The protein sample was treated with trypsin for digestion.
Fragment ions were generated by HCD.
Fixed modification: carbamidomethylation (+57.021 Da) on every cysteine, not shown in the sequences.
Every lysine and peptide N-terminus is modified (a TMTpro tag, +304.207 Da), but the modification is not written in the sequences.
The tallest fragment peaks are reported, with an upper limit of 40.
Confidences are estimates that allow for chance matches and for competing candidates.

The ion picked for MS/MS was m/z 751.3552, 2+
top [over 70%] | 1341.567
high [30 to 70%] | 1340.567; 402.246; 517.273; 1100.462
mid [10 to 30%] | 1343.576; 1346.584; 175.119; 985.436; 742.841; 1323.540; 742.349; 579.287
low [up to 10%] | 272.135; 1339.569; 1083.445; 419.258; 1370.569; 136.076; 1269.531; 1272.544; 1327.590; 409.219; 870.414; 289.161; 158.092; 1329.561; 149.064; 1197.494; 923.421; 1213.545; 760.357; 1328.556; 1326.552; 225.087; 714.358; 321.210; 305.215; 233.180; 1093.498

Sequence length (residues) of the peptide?
Residues: 9.

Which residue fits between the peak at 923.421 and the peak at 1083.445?
A residue mass of 160.031, that of cysteine (C) with carbamidomethylation, matches the observed gap of 160.024.

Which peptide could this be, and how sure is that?
1. NCYQDDINR | 99%

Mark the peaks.
y_3: 402.246
y_4: 517.273
b_6: 1100.462
y_1: 175.119
b_5: 985.436
precursor-NH3^2+: 742.841
b_3: 742.349
b_2: 579.287
y_2-NH3: 272.135
y_8: 1083.445
b_1: 419.258
Y immonium: 136.076
b_8: 1327.590
b_4: 870.414
y_2: 289.161
y_1-NH3: 158.092
y_7: 923.421
b_7: 1213.545
y_6: 760.357
a_3: 714.358
whole tag: 305.215